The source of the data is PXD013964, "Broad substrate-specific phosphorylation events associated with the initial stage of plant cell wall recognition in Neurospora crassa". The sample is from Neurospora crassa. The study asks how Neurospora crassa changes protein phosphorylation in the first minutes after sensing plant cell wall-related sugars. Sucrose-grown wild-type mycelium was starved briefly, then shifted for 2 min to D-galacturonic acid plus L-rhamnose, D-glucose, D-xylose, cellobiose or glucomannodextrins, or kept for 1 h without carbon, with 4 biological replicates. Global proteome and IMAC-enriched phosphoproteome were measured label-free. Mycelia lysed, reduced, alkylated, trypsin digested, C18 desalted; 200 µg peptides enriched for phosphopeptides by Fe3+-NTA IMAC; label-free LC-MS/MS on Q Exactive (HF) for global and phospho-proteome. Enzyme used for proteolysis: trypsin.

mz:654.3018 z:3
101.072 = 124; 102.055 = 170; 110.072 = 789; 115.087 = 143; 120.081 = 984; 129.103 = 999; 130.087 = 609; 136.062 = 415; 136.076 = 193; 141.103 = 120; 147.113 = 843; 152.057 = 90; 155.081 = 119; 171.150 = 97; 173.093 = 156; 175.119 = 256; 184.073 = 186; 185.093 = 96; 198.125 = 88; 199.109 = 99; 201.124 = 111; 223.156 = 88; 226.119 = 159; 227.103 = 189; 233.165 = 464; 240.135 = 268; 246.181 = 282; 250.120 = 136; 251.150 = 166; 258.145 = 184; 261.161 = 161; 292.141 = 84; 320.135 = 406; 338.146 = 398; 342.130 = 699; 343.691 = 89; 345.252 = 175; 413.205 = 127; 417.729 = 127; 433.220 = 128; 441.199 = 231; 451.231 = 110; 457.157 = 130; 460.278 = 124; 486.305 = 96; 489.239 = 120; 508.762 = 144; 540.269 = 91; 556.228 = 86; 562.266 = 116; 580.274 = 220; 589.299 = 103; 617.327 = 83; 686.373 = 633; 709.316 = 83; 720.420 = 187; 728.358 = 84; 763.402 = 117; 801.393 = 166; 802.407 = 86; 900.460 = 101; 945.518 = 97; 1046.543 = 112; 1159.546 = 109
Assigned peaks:
147.113 y1 +K
246.181 y2 +V
345.252 y3 +V
460.278 y4 +D
686.373 y6 +PE
343.691 y6²⁺
801.393 y7 +D
900.460 y8 +V
338.146 b3 +EAH
451.231 b4 +L
226.119 b4²⁺
580.274 b5 +E
129.103 y1-H2O
130.087 y1-NH3
320.135 b3-H2O
433.220 b4-H2O
562.266 b5-H2O
102.055 a1
173.093 a2
199.109 internal-PE-CO
223.156 internal-HL-CO
227.103 internal-PE
240.135 internal-EK-H2O
251.150 internal-HL
258.145 internal-EK
342.130 internal-DPE
441.199 internal-VDPE
457.157 internal-DPED
540.269 internal-PEDVV
110.072 H immonium
Suggested sequence: EAHLEKEGS(ph)VDPEDVVK - confident
PTMs: phosphorylation on S9
Formula: C80H130N21O34P
Calculated monoisotopic mass: 1959.8827 Da
Mass error: +0.5 ppm
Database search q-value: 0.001
Taxon: Neurospora crassa
Neutral mass: 1959.884 Da
Residues whose order the peaks leave open: E1-H3, K6-S9, P12-E13